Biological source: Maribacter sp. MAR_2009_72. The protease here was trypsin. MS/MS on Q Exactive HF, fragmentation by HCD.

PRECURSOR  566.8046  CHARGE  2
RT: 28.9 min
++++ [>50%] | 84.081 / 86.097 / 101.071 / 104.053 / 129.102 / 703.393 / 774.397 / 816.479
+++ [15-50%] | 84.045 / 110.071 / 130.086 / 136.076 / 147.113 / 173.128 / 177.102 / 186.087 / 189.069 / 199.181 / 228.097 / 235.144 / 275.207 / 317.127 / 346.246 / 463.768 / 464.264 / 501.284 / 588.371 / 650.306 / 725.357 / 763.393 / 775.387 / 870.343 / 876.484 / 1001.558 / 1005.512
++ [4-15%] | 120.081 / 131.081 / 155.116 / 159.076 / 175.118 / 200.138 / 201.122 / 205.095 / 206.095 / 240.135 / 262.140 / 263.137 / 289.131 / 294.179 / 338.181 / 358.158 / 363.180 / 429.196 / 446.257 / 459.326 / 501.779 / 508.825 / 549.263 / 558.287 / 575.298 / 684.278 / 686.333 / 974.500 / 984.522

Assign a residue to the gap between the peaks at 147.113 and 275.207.
The interval measures 128.094 and matches lysine (K), residue mass 128.095.

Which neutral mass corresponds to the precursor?
The value is 1131.595 Da, the product of (m/z − 1.00728) and 2.

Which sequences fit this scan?
#1 MGQIDELAKK, 0.99

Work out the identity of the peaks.
129.102 → y1-H2O
104.053 → Imm-M
86.097 → Imm-L/I
703.393 → y6
101.071 → Imm-Q
84.081 → Imm-K-NH3
816.479 → y7
317.127 → b3
147.113 → y1
1001.558 → y9
464.264 → y8-NH3 2+
501.284 → y9 2+
130.086 → y1-NH3
84.045 → Imm-E-H2O
463.768 → y8-H2O 2+
588.371 → y5
189.069 → b2
346.246 → y3
275.207 → y2
358.158 → IDE internal
558.287 → precursor-NH3 2+
429.196 → DELA internal
289.131 → a3
459.326 → y4

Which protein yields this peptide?
Enoyl-[acyl-carrier-protein] reductase [NADH] (SAMN05192540_3339, A0A1H4T2U1, Maribacter dokdonensis), residues 48 to 57.

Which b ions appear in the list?
b2 and b3.

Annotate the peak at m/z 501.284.
The peak at m/z 501.284 comes from y9 2+, that is, the last 9 residues (GQIDELAKK), charge 2+.

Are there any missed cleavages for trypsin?
Number missed: 1, directly after K9.